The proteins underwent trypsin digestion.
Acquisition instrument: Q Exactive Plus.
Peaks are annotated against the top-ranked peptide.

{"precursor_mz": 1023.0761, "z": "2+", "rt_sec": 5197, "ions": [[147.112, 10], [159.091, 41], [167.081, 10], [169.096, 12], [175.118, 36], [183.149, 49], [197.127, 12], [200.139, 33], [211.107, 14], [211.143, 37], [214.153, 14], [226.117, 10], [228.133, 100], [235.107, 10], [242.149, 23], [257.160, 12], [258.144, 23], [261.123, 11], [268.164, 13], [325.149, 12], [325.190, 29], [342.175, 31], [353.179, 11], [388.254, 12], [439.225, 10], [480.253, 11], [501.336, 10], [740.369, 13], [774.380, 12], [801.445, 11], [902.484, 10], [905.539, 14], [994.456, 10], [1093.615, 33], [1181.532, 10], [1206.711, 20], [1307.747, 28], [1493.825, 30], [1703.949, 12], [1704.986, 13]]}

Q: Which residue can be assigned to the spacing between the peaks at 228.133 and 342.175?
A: The residue mass of asparagine (N) is 114.043, which matches the gap of 114.042.

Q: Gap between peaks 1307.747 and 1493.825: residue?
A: The separation is 186.078, consistent with tryptophan (W) at residue mass 186.079.

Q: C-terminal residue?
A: Lysine, i.e. K.

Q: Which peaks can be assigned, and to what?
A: y1 (147.11), y3 (388.25), y4 (501.34), y8 (905.54), y10 (1093.62), y11 (1206.71), y12 (1307.75), y13 (1493.83), y15 (1703.95), b2 (228.13), b3 (342.18), b4 (439.23), y2-H2O (257.16), y2-NH3 (258.14), b2-NH3 (211.11), b3-NH3 (325.15), a2 (200.14), internal-PI-CO (183.15), internal-PI (211.14), internal-IQ-CO (214.15), internal-IQ (242.15), imm W (159.09)

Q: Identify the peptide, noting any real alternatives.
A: NLNPIWTLSTGSLFLIQK (confident)

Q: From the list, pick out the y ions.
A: y1, y3, y4, y8, y10, y11, y12, y13 and y15.